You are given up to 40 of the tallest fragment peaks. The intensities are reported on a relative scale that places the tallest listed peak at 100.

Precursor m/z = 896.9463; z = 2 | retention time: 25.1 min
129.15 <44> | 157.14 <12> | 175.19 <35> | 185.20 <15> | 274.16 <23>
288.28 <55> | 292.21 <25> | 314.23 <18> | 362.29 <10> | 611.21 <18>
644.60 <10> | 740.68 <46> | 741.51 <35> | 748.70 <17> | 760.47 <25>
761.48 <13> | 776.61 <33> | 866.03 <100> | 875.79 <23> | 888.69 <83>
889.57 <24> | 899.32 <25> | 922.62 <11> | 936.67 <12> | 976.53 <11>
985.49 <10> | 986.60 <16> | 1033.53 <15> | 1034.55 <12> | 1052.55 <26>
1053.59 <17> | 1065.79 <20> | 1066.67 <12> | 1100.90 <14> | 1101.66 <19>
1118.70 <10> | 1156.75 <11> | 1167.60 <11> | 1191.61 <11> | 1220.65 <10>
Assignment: LAEVGRDYESAQGEIR, 0.99
Mods: none; Molecular formula: C75H121N23O28; Monoisotopic mass: 1791.8751 Da; Precursor mass error: +1.6 ppm; Backbone bonds with an ion: 8 of 15; Observed mass: 1791.878 Da
Peak assignments:
157.14,y1-H2O or a2
175.19,y1
185.20,b2
288.28,y2
314.23,b3
740.68,y13^2
760.47,y7
761.48,y7 iso1
1033.53,b9
1052.55,y9
1053.59,y9 iso1
1167.60,y10
1191.61,b11

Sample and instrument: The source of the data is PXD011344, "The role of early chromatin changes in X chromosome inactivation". Sample species: Mus musculus. Recorded for this sample: strain: TX1072 female embryonic stem cell line or derived clone; material: embryonic stem cell nuclear extract; extract: anti-FLAG immunoprecipitation, on-bead digest. The digestion used trypsin. Fragmentation was carried out by HCD, with Orbitrap Fusion as the instrument. Fragment masses are of low resolution, good to about 0.5 m/z.